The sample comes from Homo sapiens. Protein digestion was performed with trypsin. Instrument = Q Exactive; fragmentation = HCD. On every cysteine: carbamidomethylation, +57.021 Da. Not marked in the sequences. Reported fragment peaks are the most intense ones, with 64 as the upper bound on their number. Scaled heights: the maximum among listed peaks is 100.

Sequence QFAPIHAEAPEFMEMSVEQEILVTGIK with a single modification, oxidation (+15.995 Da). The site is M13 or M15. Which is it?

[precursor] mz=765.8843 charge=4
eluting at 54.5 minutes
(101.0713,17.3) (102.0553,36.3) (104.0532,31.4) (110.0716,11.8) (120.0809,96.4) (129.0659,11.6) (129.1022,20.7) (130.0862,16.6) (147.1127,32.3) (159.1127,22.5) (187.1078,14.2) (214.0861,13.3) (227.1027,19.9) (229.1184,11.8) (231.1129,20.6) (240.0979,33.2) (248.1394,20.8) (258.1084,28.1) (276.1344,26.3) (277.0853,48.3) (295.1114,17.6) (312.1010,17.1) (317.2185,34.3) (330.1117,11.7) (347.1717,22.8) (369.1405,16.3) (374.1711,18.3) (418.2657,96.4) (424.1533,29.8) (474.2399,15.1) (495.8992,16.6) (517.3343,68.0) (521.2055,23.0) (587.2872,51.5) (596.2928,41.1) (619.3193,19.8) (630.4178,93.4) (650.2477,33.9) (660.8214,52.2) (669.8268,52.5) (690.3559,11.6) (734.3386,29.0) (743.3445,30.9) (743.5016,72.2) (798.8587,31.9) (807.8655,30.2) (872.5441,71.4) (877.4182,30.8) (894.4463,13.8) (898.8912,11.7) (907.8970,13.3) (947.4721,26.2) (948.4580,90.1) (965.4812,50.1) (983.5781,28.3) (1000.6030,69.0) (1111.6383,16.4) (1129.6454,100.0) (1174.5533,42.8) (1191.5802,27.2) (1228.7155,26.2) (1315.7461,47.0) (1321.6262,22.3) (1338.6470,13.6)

M13 accounts for b13++ at 743.3445 and b14++ at 807.8655, which M15 cannot do. The peptide is QFAPIHAEAPEFM[Oxidation]EMSVEQEILVTGIK, with the modification on M13.

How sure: 95%
Peak assignments:
a1: 101.0713
E immonium: 102.0553
M immonium: 104.0532
H immonium: 110.0716
F immonium: 120.0809
y1-H2O: 129.1022
y1-NH3: 130.0862
y1: 147.1127
y3++: 159.1127
int SV: 187.1078
int PE: 227.1027
int VE: 229.1184
int EQ-H2O: 240.0979
a2: 248.1394
int EQ: 258.1084
b2: 276.1344
int M[Oxidation]E: 277.0853
int FM[Oxidation]: 295.1114
y3: 317.2185
b3: 347.1717
int PEF: 374.1711
y4: 418.2657
int EFM[Oxidation]: 424.1533
b9-H2O++: 474.2399
y5: 517.3343
int PEFM[Oxidation]: 521.2055
b11-H2O++: 587.2872
b11++: 596.2928
int PIHAEA: 619.3193
y6: 630.4178
int PEFM[Oxidation]E: 650.2477
b12-H2O++: 660.8214
b12++: 669.8268
b13-H2O++: 734.3386
b13++: 743.3445
y7: 743.5016
b14-H2O++: 798.8587
b14++: 807.8655
y8: 872.5441
b8-NH3: 877.4182
b8: 894.4463
b16-H2O++: 907.8970
b9-H2O: 947.4721
b9-NH3: 948.4580
b9: 965.4812
y9-NH3: 983.5781
y9: 1000.6030
y10-H2O: 1111.6383
y10: 1129.6454
b11-NH3: 1174.5533
b11: 1191.5802
y11: 1228.7155
y12: 1315.7461
b12-NH3: 1321.6262
b12: 1338.6470